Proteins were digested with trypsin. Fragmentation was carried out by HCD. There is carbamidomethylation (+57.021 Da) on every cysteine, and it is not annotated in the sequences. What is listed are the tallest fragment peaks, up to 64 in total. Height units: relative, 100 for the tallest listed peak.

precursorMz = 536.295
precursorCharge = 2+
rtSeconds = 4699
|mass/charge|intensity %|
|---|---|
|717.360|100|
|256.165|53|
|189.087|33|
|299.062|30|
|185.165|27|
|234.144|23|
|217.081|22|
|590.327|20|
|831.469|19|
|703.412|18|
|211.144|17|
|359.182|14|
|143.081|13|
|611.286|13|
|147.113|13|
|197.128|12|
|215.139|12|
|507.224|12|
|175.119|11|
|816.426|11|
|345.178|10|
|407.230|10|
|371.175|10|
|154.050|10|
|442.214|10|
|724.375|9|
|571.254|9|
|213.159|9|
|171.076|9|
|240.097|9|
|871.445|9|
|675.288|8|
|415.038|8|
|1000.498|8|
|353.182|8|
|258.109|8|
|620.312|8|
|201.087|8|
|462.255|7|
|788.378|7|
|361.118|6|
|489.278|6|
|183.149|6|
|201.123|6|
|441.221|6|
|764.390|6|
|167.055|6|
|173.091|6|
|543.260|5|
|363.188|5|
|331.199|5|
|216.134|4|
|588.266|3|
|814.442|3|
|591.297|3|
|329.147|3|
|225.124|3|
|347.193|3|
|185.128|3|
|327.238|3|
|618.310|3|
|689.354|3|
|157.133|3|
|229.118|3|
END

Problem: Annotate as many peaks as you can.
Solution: 147.113: y1 +K, 347.193: y3 +AE, 507.224: y4 +C, 620.312: y5 +L, 717.360: y6 +P, 359.182: y6++, 816.426: y7 +V, 143.081: b2 +AA, 256.165: b3 +L, 361.118: int CAE, 371.175: int PLC, 442.214: int PLCA, 571.254: int PLCAE

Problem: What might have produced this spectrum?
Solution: AALVPLCAEK - 90%; alternatively AALVPICAEK - 10%

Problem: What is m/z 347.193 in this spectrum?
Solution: It is y3 at m/z 347.193: the last 3 residues (AEK), charge 1+.